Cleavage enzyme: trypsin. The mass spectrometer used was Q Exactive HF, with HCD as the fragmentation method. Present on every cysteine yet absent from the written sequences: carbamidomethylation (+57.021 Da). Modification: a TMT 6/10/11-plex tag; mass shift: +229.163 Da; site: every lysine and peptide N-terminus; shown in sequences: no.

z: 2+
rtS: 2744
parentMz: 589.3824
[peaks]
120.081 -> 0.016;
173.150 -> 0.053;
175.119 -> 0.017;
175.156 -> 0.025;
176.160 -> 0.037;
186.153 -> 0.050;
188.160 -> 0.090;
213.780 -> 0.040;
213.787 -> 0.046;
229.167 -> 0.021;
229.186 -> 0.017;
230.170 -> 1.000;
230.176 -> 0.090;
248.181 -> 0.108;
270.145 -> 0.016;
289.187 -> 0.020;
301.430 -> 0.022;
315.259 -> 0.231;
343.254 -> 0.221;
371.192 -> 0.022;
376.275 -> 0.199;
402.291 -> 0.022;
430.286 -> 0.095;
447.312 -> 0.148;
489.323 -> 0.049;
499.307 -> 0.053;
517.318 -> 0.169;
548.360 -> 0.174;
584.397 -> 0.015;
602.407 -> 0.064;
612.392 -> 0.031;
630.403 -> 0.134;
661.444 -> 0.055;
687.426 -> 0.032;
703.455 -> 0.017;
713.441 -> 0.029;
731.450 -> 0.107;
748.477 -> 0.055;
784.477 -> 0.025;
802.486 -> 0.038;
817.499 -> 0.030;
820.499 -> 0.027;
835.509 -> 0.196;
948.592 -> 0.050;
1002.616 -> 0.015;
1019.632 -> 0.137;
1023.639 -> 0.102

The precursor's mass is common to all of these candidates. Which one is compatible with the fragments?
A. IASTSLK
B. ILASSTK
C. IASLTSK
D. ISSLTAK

Selected: D, ISSLTAK.

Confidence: confident
What each peak is:
* 376.28 = y1 +K
* 447.31 = y2 +A
* 548.36 = y3 +T
* 661.44 = y4 +L
* 748.48 = y5 +S
* 835.51 = y6 +S
* 343.25 = b1 +I
* 430.29 = b2 +S
* 517.32 = b3 +S
* 630.40 = b4 +L
* 731.45 = b5 +T
* 802.49 = b6 +A
* 817.50 = y6-H2O
* 499.31 = b3-H2O
* 612.39 = b4-H2O
* 713.44 = b5-H2O
* 784.48 = b6-H2O
* 315.26 = a1
* 402.29 = a2
* 489.32 = a3
* 602.41 = a4
* 703.46 = a5
* 230.17 = intact tag